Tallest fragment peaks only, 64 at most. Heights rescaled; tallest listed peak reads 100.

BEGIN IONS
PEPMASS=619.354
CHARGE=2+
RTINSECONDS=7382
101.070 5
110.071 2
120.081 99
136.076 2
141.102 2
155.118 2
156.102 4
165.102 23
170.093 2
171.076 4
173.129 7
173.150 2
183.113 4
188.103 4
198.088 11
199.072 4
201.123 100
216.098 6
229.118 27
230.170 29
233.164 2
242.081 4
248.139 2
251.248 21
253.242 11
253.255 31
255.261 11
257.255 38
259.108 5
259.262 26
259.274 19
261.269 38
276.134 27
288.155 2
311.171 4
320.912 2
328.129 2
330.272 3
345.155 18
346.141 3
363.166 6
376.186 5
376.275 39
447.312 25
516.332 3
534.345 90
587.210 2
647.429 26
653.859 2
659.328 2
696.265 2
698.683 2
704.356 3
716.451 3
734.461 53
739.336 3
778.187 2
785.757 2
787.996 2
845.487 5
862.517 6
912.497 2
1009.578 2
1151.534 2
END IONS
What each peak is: imm. Q = 101.070 | imm. F = 120.081 | internal QS-CO = 188.103 | internal QS-H2O = 198.088 | a2 = 201.123 | internal QS = 216.098 | b2 = 229.118 | whole tag = 230.170 | internal FQ-CO = 248.139 | internal FQ = 276.134 | internal SIS = 288.155 | internal FQS-H2O = 345.155 | internal FQS = 363.166 | b3 = 376.186 | y1 = 376.275 | y2 = 447.312 | y3-H2O = 516.332 | y3 = 534.345 | y4 = 647.429 | b6 = 704.356 | y5-H2O = 716.451 | y5 = 734.461 | y6-NH3 = 845.487 | y6 = 862.517 | y7 = 1009.578
Proposed sequence: DIFQSISAK(+229.16)
Certainty: 0.99
PTMs: a TMT 6/10/11-plex tag on K9
Molecular formula: C53[13C]4H93N12[15N]O17
Calculated monoisotopic mass: 1236.6917 Da
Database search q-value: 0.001
From protein: 6-phosphogluconate dehydrogenase, decarboxylating (MGAL_10B021916, A0A8B6H4C2)
Residues: 202-210
Species: Mytilus galloprovincialis
Observed mass: 1236.693 Da
Residues whose order the peaks leave open: D1-I2

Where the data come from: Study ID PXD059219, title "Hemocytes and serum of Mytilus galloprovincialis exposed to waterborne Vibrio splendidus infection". The biological material was derived from Mytilus galloprovincialis. The digesting enzyme was trypsin. The experiment used LTQ Orbitrap Elite as its mass spectrometer.